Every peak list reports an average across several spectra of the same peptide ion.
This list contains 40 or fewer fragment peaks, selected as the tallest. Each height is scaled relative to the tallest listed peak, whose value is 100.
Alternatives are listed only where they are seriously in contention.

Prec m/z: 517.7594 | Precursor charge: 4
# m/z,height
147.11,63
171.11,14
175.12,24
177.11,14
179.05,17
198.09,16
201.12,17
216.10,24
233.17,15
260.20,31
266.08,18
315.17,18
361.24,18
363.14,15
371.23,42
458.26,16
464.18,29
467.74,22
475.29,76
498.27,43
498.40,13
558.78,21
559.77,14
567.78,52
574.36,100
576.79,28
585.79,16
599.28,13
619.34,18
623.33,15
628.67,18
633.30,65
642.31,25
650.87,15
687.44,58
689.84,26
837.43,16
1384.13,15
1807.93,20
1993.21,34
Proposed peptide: NEHGLH(ph)ARPGTMLVNTIK 0.90
Mods: phosphorylation on H6
Formula: C85H143N28O28PS
Calculated monoisotopic mass: 2067.0085 Da
Protein's organism: Escherichia coli
Order not shown by the fragments: N1-H6, A7-M12
Peak identities: {"y1": 147.11, "y2": 260.20, "y3": 361.24, "y4": 475.29, "y5": 574.36, "y6": 687.44, "y12++": 650.87, "y4-NH3": 458.26, "b3-H2O": 363.14, "a2": 216.10, "internal-VNT": 315.17}

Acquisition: The sample comes from Escherichia coli. Fragmentation | HCD.